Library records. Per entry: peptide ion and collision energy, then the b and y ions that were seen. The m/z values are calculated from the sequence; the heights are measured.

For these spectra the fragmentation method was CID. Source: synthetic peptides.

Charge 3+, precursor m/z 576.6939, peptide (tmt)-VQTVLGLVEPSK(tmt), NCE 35
232.158	2	y2++
280.684	23	y3++
345.205	9	y4++
376.276	10	y1
394.739	2	y5++
451.281	1	y6++
457.297	2	b2
463.308	9	y2
479.792	1	y7++
536.334	1	y8++
558.345	9	b3
560.361	100	y3
585.868	4	y9++
657.413	5	b4
689.403	27	y4
770.497	7	b5
788.472	3	y5
827.519	18	b6
940.603	17	b7
1039.671	6	b8
1168.714	8	b9
1170.729	1	y9

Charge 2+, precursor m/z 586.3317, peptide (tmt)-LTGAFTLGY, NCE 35
182.081	15	y1
239.103	40	y2
343.254	15	b1
352.187	30	y3
444.302	5	b2
453.234	30	y4
501.323	20	b3
600.303	15	y5
719.429	35	b5
820.477	70	b6
829.409	5	y8
933.561	100	b7
990.582	55	b8

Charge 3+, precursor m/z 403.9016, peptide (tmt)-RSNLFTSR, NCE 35
131.579	6	y2++
175.119	57	y1
182.103	1	y3++
193.639	15	b1++
237.155	13	b2++
255.637	9	y4++
262.151	19	y2
294.177	34	b3++
312.179	9	y5++
350.719	18	b4++
363.199	95	y3
369.201	11	y6++
386.271	76	b1
424.253	16	b5++
473.303	12	b2
474.777	37	b6++
510.267	100	y4
518.293	85	b7++
587.346	3	b3
623.351	13	y5
700.430	3	b4
737.394	5	y6
824.426	2	y7
847.499	2	b5

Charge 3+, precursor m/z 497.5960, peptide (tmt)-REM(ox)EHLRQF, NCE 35
350.698	50	y5++
396.200	50	b4++
415.219	25	y6++
450.246	50	y3
464.729	100	b5++
599.322	25	b7++
662.349	25	b3
663.351	50	b8++
700.389	50	y5

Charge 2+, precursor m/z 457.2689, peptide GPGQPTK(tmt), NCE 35
155.081	2	b2
212.103	2	b3
340.162	53	b4
376.276	3	y1
380.232	4	y5++
428.758	2	y6++
437.214	2	b5
477.323	2	y2
538.262	1	b6
574.376	100	y3
759.456	1	y5

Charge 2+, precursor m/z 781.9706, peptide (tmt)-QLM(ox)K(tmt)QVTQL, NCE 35
260.160	1	y2
358.229	27	b1
361.208	3	y3
471.313	19	b2
488.307	5	b4++
552.336	30	b5++
588.335	24	y5
601.870	74	b6++
603.360	3	y8++
618.348	7	b3
652.394	79	b7++
716.423	100	b8++
945.593	19	y6
975.606	6	b4
1092.628	11	y7
1103.665	6	b5
1202.733	10	b6
1205.713	15	y8
1303.781	6	b7